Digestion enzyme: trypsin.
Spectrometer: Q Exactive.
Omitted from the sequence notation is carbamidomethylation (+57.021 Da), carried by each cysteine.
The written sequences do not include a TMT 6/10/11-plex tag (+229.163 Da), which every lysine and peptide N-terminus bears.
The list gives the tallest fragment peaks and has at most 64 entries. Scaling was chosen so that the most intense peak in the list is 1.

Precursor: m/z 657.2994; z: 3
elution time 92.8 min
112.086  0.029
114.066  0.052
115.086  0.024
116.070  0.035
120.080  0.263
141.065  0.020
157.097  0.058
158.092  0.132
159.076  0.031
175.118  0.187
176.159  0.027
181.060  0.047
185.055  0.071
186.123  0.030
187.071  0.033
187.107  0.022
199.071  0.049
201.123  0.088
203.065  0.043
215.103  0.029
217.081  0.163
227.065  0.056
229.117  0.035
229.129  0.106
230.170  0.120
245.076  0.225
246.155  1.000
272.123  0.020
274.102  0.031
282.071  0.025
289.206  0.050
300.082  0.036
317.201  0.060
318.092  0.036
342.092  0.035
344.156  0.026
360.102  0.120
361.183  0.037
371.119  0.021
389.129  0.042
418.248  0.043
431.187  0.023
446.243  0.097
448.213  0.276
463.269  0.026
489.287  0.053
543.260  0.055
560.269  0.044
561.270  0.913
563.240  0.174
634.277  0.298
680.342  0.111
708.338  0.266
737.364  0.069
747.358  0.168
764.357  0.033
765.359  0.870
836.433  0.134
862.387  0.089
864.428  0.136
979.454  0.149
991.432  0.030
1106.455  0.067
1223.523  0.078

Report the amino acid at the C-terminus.
It is arginine (R).

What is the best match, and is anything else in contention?
SEDFGVN[Deamidated]EDLADSDAR - very strong

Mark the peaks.
imm. R-NH3 112.086, imm. F 120.080, internal GV 157.097, y1-NH3 158.092, internal AD-CO 159.076, y1 175.118, internal DS-H2O 185.055, internal AD 187.071, internal VN[Deamidated]-CO 187.107, internal DL-CO 201.123, internal DS 203.065, internal VN[Deamidated] 215.103, internal ED-CO 217.081, internal ED-H2O 227.065, internal DL 229.117, y2-NH3 229.129, intact tag 230.170, internal ED 245.076, y2 246.155, internal GVN[Deamidated] 272.123, internal ADS 274.102, a1 289.206, internal DSD-H2O 300.082, b1 317.201, internal DSD 318.092, internal N[Deamidated]ED-H2O 342.092, y3-NH3 344.156, internal N[Deamidated]ED 360.102, y3 361.183, internal ADSD 389.129, a2 418.248, y4-NH3 431.187, b2 446.243, y4 448.213, b3-H2O 543.260, b3 561.270, y5 563.240, y6 634.277, a4 680.342, b4 708.338, a5 737.364, y7 747.358, b5 765.359, a6 836.433, y8 862.387, b6 864.428, b7 979.454, y9 991.432, y10 1106.455, b9 1223.523

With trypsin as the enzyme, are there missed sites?
None were missed.